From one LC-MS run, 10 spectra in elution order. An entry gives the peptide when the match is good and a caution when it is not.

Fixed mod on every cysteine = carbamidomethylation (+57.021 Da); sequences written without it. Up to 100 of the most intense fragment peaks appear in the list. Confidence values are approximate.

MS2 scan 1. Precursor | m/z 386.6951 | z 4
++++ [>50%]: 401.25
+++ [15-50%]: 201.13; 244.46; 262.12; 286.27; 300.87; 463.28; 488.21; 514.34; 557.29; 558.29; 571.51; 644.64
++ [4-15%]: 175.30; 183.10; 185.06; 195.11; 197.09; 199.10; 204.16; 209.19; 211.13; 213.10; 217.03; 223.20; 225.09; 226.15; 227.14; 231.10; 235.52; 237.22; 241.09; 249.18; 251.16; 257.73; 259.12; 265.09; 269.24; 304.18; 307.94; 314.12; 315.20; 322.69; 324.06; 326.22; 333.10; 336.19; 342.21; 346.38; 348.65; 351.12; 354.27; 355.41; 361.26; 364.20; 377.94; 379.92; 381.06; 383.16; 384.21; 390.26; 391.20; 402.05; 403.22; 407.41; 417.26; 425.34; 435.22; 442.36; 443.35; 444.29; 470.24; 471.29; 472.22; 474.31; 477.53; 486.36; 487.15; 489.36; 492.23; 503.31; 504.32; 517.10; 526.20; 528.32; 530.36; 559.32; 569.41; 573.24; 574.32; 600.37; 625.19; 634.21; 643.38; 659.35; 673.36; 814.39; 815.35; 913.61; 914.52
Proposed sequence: SSEPLDVGSRNPER with an M+1 precursor (0.95)
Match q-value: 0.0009 | Precursor neutral mass: 1542.751 Da (M+1 peak) | Order not fixed by the main ion series: S1-L5, D6-R14
Peaks accounted for:
201.13 y3^2+ or b4^2+
304.18 y2 or b3
401.25 y3 or b4
514.34 b5

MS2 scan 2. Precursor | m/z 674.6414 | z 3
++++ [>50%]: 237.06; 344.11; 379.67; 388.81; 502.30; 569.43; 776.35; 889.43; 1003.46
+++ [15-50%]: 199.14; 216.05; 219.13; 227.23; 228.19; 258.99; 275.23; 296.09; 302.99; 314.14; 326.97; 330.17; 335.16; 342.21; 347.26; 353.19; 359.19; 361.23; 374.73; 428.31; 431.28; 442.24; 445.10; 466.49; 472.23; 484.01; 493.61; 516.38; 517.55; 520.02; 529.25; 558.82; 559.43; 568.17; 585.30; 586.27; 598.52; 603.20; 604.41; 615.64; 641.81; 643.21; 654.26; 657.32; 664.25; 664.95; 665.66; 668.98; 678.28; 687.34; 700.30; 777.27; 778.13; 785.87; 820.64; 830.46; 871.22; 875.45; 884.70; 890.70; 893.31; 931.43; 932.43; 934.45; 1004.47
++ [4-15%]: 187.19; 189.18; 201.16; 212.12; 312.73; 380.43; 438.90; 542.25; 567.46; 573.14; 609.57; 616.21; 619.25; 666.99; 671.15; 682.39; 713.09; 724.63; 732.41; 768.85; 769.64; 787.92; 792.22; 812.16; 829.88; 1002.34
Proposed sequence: HHNQSTAINLNNPESQSM (0.99)
Error: +0.1 ppm | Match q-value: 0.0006 | Precursor neutral mass: 2020.902 Da | Order not fixed by the main ion series: H1-T6, P13-E14, S15-Q16, S17-M18
Peaks accounted for:
219.13 y2-18
237.06 y2
353.19 b6^2+
388.81 b7^2+
502.30 b9^2+
558.82 b10^2+
586.27 b5-18
678.28 y6
687.34 b6-18
776.35 b7
777.27 b7 iso1
785.87 b14^2+
889.43 b8
1003.46 b9
1004.47 b9 iso1

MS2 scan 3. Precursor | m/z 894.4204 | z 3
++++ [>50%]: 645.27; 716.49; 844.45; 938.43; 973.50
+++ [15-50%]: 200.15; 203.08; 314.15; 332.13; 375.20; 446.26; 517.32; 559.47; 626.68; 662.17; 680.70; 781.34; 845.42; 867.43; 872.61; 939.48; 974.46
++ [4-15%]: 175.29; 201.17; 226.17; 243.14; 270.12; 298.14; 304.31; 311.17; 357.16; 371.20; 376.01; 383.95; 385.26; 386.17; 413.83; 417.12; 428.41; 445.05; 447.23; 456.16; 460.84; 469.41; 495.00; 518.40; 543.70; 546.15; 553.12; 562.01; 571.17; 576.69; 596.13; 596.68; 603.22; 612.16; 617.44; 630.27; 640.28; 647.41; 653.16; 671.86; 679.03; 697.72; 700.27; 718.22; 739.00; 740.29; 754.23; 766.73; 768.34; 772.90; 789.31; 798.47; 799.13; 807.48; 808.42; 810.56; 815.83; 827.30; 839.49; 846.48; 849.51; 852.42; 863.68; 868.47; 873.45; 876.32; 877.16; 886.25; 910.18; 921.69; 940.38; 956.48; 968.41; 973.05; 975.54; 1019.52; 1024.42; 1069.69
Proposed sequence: MAEIGEHVAPSEAAN[+0.9840]SLEQAQAAAER (0.80) / MAEIGEHVAPSEAANSLEQ[+0.9840]AQAAAER (0.10)
Precursor neutral mass: 2680.239 Da
Peaks accounted for (top candidate):
203.08 b2
304.31 y2
314.15 b3-18
332.13 b3
357.16 y3-18
375.20 y3
376.01 y3 iso1
446.26 y4
447.23 y4 iso1
517.32 y5
645.27 y6
662.17 b13^2+
680.70 y13^2+
768.34 b7
798.47 b16^2+
844.45 y8
845.42 y8 iso1
867.43 b8
868.47 b8 iso1
872.61 y17^2+
938.43 b9
939.48 b9 iso1
956.48 y9-17
973.50 y9
974.46 y9 iso1

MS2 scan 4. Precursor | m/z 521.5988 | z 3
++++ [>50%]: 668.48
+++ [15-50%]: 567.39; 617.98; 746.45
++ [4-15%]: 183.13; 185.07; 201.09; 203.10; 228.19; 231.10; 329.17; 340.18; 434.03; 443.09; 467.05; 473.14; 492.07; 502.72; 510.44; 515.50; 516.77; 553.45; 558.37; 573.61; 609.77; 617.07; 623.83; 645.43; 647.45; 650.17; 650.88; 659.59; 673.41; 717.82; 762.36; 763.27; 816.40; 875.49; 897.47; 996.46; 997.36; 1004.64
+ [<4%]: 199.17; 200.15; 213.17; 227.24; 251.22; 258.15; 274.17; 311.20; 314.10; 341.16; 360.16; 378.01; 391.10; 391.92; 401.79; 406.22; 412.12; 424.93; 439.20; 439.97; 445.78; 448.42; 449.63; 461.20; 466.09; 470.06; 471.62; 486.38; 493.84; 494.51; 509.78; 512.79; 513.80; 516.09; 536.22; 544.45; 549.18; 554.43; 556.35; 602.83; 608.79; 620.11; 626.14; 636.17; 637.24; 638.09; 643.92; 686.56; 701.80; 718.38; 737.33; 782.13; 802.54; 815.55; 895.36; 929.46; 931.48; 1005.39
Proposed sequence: AGVTTEEIDHAVHLA (0.99)
Error: +0.6 ppm | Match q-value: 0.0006 | Precursor neutral mass: 1561.775 Da | Order not fixed by the main ion series: G2-V3, L14-A15
Peaks accounted for:
203.10 y2
228.19 b3
329.17 b4
340.18 y3
439.20 y4
502.72 y9^2+
510.44 y5
558.37 y10-18^2+
567.39 y10^2+
617.98 y11^2+
647.45 y6
659.59 y12-18^2+
668.48 y12^2+
746.45 y14^2+
762.36 y7
763.27 y7 iso1
875.49 y8
1004.64 y9

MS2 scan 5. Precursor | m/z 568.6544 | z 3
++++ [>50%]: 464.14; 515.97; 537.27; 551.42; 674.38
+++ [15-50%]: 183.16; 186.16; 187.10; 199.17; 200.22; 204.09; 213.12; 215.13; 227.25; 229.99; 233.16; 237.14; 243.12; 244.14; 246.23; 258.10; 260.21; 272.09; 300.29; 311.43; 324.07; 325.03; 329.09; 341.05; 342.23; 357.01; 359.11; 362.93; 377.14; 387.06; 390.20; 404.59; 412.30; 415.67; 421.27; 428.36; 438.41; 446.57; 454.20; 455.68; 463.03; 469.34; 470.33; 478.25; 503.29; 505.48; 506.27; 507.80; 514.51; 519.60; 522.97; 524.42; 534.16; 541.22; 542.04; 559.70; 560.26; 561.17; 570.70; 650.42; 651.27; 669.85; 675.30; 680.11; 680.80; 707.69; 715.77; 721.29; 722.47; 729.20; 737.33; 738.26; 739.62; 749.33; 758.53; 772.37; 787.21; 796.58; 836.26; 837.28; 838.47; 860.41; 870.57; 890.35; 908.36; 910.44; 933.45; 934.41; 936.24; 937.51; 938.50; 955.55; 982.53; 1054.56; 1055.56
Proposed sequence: LLVHPNPPSVLFGADK (0.99)
Error: +0.4 ppm | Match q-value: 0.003 | Precursor neutral mass: 1702.941 Da | Order not fixed by the main ion series: V3-P5, P8-S9, G13-K16
Peaks accounted for:
199.17 a2
227.25 b2
390.20 y4
478.25 b9^2+
515.97 y10^2+
537.27 y5
560.26 b5
561.17 b5 iso1
650.42 y6
674.38 b6
739.62 y14^2+
749.33 y7
933.45 y9
934.41 y9 iso1
955.55 b9
1054.56 b10

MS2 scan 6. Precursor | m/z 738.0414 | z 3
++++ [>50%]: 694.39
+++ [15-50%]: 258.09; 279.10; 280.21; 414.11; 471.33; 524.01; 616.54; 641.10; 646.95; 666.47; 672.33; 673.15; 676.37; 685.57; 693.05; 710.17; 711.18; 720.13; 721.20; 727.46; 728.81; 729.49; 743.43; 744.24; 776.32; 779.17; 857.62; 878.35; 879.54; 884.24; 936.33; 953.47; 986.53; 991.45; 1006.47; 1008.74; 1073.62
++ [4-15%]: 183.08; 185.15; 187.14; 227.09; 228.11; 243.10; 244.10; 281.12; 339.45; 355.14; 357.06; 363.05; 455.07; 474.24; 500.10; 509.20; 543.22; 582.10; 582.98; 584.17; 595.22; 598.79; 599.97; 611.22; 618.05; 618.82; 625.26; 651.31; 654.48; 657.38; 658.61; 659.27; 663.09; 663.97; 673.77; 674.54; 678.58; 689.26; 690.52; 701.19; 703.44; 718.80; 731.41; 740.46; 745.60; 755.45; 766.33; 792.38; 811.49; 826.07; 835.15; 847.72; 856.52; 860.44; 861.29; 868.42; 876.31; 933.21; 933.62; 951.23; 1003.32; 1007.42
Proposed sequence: QNLPEELSSCLNTKPEVPR with an M+1 precursor (0.45) / anything else (0.55)
Precursor neutral mass: 2211.102 Da (M+1 peak)
Peaks accounted for:
243.10 b2
500.10 y4 or b9^2+
694.39 y12^2+
711.18 b6
856.52 b15^2+

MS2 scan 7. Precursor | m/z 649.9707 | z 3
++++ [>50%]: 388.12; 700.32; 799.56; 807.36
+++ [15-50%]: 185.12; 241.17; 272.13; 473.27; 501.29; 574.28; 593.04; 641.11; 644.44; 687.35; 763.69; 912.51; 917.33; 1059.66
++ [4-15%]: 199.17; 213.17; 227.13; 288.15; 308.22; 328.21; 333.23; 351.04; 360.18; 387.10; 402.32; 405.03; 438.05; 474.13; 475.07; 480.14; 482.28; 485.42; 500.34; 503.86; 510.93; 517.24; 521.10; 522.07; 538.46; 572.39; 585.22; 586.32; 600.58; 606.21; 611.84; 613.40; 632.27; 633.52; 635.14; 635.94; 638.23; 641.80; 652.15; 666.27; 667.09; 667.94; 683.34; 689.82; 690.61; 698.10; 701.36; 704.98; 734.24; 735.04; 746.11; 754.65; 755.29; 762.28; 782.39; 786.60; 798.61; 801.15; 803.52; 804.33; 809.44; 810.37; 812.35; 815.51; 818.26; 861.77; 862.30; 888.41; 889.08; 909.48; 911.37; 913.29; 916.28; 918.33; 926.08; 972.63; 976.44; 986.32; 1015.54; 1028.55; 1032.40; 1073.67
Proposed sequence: N[+0.9840]GYSMNHQVIHWFWK (0.45) / NGYSMN[+0.9840]HQVIHWFWK (0.45) / NGYSMNHQ[+0.9840]VIHWFWK (0.05)
Precursor neutral mass: 1946.890 Da
Peaks accounted for (top candidate):
308.22 a3
333.23 y2
480.14 y3
538.46 y12^3+
611.84 y14^3+
641.11 y9^2+
641.80 b11^2+
666.27 y4
698.10 y10^2+
763.69 y11^2+
799.56 b13-18^2+
803.52 y5
807.36 y12^2+
917.33 y14^2+
1015.54 y7
1032.40 b9

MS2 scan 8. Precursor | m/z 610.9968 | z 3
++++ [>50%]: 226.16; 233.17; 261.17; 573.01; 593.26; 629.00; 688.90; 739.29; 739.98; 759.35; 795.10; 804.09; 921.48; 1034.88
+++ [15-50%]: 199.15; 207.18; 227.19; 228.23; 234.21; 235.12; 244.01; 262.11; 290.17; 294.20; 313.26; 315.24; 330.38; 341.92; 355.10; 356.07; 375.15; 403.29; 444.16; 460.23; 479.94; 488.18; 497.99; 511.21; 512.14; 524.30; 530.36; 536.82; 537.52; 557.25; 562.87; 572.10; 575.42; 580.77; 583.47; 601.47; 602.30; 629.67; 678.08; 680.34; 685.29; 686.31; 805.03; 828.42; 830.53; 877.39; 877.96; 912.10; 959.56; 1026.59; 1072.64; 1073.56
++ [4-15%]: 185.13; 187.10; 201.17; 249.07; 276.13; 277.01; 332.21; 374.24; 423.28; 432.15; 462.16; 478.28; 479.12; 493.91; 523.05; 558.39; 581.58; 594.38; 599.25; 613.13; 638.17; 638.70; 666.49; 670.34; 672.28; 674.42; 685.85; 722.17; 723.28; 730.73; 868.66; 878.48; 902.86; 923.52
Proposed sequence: ATAAFILAN[+0.9840]EHNVALFK (0.80) / ATAAFILANEHN[+0.9840]VALFK (0.15)
Precursor neutral mass: 1829.969 Da
Peaks accounted for (top candidate):
226.16 b3-18
244.01 b3
294.20 y2
315.24 b4
462.16 b5
478.28 y4
536.82 y9^2+
572.10 y10^2+
575.42 b6
629.00 y11^2+
685.29 y12^2+
759.35 b8 or y13^2+
828.42 y7
1072.64 y9

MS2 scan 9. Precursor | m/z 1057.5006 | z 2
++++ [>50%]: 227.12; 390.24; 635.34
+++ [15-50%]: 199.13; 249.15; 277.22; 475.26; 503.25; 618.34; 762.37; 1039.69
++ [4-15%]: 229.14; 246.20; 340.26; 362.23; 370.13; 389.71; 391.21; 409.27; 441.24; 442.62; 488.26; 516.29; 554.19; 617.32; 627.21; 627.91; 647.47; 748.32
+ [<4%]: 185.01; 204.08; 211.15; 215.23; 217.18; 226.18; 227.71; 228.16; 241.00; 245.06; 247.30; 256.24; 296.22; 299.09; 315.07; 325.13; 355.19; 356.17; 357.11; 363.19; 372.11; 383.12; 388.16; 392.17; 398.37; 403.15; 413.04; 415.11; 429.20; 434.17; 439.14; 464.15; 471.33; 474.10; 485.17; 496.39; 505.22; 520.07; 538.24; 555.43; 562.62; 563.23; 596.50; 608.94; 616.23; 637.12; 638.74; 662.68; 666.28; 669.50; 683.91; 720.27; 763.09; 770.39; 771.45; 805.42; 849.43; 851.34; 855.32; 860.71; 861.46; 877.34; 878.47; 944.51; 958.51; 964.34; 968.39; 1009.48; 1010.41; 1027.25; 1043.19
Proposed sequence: RVFIMDSCDELIPEYLN (0.99)
Error: +0.3 ppm | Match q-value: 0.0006 | Precursor neutral mass: 2112.987 Da | Order not fixed by the main ion series: R1-V2, D9-E10, L16-N17
Peaks accounted for:
246.20 y2
256.24 b2
403.15 b3
409.27 y3
516.29 b4
538.24 y4
617.32 y5-18
618.34 y5-17
635.34 y5
647.47 b5
748.32 y6
762.37 b6
849.43 b7
861.46 y7
1009.48 b8
1010.41 b8 iso1

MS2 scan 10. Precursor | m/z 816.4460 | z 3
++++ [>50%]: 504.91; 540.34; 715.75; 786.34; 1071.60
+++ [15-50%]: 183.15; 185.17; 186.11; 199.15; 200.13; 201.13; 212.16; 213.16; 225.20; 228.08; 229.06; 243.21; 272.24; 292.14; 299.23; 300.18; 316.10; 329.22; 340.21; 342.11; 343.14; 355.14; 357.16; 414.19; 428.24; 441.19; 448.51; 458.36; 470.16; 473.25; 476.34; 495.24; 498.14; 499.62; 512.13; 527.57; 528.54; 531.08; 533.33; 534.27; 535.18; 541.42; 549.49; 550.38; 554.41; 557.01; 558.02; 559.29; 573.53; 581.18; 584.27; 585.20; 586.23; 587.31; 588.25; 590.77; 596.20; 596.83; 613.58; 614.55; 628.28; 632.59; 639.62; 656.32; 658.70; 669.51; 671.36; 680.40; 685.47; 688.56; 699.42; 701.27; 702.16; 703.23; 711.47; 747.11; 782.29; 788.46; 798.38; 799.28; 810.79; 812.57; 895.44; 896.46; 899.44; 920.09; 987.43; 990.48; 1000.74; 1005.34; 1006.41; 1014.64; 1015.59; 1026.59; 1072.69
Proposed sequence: SHPIPSYLIALAIGDLASAEVGPR (0.99)
Error: -2.4 ppm | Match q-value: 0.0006 | Precursor neutral mass: 2446.316 Da | Order not fixed by the main ion series: S1-H2, P3-Y7, A10-L11, A17-E20, P23-R24
Peaks accounted for:
225.20 b2
272.24 y2
329.22 y3
428.24 y4
504.91 b9^2+
596.83 b11^2+
628.28 y6 or y13^2+
632.59 b12^2+
782.29 b7
786.34 y8
895.44 b8
899.44 y9
990.48 b9-18
1014.64 y10
1015.59 y10 iso1
1071.60 y11
1072.69 y11 iso1

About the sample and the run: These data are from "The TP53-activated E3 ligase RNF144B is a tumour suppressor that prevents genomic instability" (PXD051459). Origin (species): Mus musculus. The study asks which proteins the TP53 target E3 ubiquitin ligase RNF144B controls during suppression of transformation. Oncogene-expressing (E1A and HRas G12V) mouse embryonic fibroblasts carrying a control shRNA against Renilla luciferase or an shRNA against Rnf144b were compared by label-free steady-state proteomics in three biological replicates each. The sample: material: oncogene-expressing (E1A, HRas G12V) mouse embryonic fibroblasts; genotype: control shRNA (Renilla); medium: DMEM with 10% FBS. Digestion: trypsin. Instrument used: Orbitrap Eclipse. Fragmentation used: HCD. Fragment masses are of low resolution, good to about 0.5 m/z.